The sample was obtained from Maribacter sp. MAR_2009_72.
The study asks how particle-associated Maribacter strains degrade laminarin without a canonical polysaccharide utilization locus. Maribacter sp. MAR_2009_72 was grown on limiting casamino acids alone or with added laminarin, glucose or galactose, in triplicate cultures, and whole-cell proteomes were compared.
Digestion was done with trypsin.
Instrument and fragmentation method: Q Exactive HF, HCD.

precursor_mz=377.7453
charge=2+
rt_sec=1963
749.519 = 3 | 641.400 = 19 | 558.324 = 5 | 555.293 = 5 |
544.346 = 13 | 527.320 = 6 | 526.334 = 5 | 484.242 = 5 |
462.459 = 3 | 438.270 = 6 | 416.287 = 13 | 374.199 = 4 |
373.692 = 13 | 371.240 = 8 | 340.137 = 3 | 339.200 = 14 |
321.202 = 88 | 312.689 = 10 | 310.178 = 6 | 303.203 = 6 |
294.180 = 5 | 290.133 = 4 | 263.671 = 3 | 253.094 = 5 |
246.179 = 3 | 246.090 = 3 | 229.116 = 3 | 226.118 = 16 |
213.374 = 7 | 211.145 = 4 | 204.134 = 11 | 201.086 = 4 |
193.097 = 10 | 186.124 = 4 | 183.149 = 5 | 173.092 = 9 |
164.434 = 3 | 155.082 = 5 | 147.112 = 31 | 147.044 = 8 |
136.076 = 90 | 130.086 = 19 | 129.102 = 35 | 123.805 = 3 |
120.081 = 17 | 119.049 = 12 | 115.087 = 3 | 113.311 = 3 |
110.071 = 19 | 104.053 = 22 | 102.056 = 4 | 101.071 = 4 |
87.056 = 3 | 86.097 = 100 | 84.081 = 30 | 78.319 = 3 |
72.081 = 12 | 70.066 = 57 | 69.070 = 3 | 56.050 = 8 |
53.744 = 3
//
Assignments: {"y1 +K": 147.112, "y2 +G": 204.134, "y3 +V": 303.203, "y4 +L": 416.287, "y5 +Q": 544.346, "y6 +P": 641.400, "y6 2+": 321.202, "b2 +LP": 211.145, "b3 +Q": 339.200, "y1-H2O": 129.102, "y1-NH3": 130.086, "y2-H2O": 186.124, "y5-NH3": 527.320, "y6-NH3 2+": 312.689, "a2": 183.149, "int(PQ)": 226.118, "int(PQLV)": 438.270, "immonium P": 70.066, "immonium V": 72.081, "immonium K-NH3": 84.081, "immonium L/I": 86.097, "immonium Q": 101.071}
Peptide matches:
- LPQLVGK (99%)
PTMs: none | Molecular formula: C35H63N9O9 | Cleavages seen: 6 of 6 | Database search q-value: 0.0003